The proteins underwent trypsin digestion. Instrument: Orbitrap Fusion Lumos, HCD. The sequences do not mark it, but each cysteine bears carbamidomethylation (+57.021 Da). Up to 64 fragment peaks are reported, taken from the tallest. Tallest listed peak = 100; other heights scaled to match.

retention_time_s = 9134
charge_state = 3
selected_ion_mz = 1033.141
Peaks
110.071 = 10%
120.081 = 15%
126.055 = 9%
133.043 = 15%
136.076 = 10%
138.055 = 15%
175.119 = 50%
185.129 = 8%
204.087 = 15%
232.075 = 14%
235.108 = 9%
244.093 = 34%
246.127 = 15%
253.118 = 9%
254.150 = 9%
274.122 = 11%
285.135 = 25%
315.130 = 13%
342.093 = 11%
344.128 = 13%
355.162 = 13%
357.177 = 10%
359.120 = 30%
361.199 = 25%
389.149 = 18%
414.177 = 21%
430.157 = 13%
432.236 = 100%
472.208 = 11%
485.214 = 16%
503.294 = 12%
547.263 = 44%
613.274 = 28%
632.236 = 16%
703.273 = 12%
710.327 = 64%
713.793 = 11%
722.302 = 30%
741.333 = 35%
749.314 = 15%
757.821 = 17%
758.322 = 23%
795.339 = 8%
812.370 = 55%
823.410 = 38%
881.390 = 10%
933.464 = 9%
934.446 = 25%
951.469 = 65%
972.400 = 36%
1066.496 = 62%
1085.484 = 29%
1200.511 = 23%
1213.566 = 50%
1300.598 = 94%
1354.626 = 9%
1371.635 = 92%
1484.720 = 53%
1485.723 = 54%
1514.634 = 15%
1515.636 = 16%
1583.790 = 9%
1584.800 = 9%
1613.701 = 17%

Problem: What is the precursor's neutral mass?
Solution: The neutral mass is 3096.401 Da, from (m/z − 1.00728) × 3.

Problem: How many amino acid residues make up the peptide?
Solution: 26 residues in total.

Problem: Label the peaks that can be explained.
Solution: 175.119: y1 +R | 361.199: y2 +W | 432.236: y3 +A | 547.263: y4 +D | 710.327: y5 +Y | 823.410: y6 +L | 951.469: y7 +Q | 1066.496: y8 +D | 1213.566: y9 +F | 1300.598: y10 +S | 1371.635: y11 +A | 1484.720: y12 +I | 1583.790: y13 +V | 285.135: b2 +FH | 414.177: b3 +E | 485.214: b4 +A | 613.274: b5 +Q | 741.333: b6 +Q | 812.370: b7 +A | 972.400: b8 +C | 1085.484: b9 +L | 1200.511: b10 +D | 722.302: b12++ +QD | 1514.634: b13 +A | 757.821: b13++ | 1613.701: b14 +V | 933.464: y7-H2O | 934.446: y7-NH3 | 795.339: b7-NH3 | 713.793: b12-NH3++ | 749.314: b13-NH3++ | 185.129: int IA | 232.075: int AC | 235.108: int SF | 244.093: int DQ | 246.127: int CL-CO | 274.122: int CL | 315.130: int QDA | 357.177: int LDQ | 359.120: int DQD | 389.149: int CLD | 430.157: int DQDA | 472.208: int LDQD | 110.071: immonium H | 120.081: immonium F | 133.043: immonium C(cam) | 136.076: immonium Y | 758.322: b13++ 13C | 1485.723: y12 13C | 1515.636: b13 13C | 1584.800: y13 13C

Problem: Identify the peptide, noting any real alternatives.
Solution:
#1 FHEAQQACLDQDAVIASFDQLYDAWR, 99%

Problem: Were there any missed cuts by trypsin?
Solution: Zero missed sites.

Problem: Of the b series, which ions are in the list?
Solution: b2, b3, b4, b5, b6, b7, b8, b9, b10, b12, b13 and b14.

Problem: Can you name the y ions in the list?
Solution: y1, y2, y3, y4, y5, y6, y7, y8, y9, y10, y11, y12 and y13.